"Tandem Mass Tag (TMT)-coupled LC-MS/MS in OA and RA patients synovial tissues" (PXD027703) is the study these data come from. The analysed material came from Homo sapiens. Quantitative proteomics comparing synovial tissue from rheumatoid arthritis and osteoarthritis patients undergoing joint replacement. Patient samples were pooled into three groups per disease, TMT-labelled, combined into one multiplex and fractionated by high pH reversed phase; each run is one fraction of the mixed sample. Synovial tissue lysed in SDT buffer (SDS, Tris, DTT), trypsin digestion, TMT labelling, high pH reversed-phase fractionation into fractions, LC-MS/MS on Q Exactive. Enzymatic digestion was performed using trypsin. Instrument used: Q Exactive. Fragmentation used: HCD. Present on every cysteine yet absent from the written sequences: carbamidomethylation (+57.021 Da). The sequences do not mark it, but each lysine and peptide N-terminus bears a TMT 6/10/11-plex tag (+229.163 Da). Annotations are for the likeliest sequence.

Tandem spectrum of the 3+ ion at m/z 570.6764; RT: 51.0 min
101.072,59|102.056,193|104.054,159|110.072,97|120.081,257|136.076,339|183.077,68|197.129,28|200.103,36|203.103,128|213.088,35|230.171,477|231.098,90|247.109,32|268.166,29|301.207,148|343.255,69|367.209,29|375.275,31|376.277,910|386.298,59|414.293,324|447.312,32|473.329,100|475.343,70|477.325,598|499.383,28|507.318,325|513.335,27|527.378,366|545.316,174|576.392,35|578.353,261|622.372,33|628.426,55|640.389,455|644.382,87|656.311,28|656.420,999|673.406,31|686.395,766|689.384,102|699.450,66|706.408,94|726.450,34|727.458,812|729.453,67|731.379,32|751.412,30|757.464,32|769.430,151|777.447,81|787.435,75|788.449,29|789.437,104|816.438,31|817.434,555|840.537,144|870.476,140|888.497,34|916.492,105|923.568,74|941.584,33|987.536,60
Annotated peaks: 376.277: y1 +K | 477.325: y2 +T | 640.389: y3 +Y | 769.430: y4 +E | 870.476: y5 +T | 301.207: b1 +A | 414.293: b2 +L | 527.378: b3 +I | 656.420: b4 +E | 727.458: b5 +A | 840.537: b6 +I | 941.584: b7 +T | 622.372: y3-18 | 386.298: a2 | 499.383: a3 | 628.426: a4 | 203.103: int. TE-28 | 213.088: int. TE-18 | 231.098: int. TE | 102.056: immonium E | 136.076: immonium Y | 230.171: tag ion
Putative IDs:
#1 ALIEAITEYTK (prob. 99%)
Modified residues: only the fixed ones | Monoisotopic mass: 1709.0017 Da | Explained intensity: 59% | Source protein: Diablo IAP-binding mitochondrial protein (DIABLO, Q9NR28) | Position in protein: 95-105 | Protein's organism: Homo sapiens